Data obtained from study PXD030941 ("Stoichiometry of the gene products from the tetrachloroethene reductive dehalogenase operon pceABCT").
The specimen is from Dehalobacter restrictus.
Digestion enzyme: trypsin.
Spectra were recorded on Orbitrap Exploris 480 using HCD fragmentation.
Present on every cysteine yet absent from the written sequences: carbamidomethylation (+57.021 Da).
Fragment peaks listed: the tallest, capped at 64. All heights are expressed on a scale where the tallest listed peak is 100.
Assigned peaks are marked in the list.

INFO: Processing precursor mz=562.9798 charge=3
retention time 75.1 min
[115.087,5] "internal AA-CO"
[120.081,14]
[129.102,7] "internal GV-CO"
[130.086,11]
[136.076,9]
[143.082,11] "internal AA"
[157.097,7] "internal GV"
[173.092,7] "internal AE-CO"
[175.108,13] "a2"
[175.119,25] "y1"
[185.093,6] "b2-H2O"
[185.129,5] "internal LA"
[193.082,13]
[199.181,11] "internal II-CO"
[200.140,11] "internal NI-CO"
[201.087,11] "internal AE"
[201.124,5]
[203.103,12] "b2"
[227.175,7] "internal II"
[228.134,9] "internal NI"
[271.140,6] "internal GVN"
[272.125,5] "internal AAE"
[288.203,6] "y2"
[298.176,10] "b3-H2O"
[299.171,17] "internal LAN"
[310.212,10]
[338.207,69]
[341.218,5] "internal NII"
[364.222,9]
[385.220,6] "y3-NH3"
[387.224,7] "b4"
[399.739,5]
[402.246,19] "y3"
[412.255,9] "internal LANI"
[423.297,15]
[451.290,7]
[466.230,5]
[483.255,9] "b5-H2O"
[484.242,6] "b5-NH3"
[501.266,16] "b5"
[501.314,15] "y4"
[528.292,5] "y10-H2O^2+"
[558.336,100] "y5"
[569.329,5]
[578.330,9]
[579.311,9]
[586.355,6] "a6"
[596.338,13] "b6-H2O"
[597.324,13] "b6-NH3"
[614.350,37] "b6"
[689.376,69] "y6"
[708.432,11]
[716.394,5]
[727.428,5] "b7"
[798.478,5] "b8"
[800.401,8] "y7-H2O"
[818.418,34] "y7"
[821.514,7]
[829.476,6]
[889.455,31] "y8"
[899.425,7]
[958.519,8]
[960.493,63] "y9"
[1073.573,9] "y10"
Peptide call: TTLANIIAAEMGVNIR
Reliability: very strong
Mods: none | Calculated mass: 1685.9134 Da | Precursor mass error: +2.4 ppm | Bonds covered: 13 of 15 | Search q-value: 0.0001 | Protein: Holliday junction branch migration complex subunit RuvB (ruvB, A0A857DJW5) | Protein positions: 65-80 | Protein's organism: Dehalobacter restrictus | Measured neutral mass: 1685.918 Da | Order taken from the database: L3-A4